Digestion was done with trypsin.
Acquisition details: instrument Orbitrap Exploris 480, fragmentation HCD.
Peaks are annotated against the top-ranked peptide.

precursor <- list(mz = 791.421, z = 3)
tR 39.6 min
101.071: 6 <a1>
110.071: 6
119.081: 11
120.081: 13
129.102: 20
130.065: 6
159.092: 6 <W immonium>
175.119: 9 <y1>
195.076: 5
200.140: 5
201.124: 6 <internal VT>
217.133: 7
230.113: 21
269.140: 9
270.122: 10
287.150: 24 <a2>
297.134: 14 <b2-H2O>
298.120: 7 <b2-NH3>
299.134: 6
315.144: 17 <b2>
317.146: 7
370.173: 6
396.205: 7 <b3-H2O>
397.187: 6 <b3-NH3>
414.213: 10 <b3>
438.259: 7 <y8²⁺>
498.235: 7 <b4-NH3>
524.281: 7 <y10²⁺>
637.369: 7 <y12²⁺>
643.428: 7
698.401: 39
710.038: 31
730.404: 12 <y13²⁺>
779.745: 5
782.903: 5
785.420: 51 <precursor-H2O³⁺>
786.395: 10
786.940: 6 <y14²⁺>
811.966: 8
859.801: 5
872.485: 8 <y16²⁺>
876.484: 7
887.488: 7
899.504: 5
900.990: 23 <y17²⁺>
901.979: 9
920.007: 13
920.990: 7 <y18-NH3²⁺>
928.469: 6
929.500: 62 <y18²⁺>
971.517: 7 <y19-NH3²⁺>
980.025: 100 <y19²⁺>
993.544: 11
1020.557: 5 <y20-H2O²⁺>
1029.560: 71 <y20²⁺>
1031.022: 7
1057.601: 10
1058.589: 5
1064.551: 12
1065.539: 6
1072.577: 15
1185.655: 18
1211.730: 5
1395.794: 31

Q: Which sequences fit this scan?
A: QWVTGGGNLWLIGDRGLSVSTR
Posterior probability: 99%
Also possible: none

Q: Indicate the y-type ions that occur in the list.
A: y1, y8, y10, y12, y13, y14, y16, y17, y18, y19 and y20.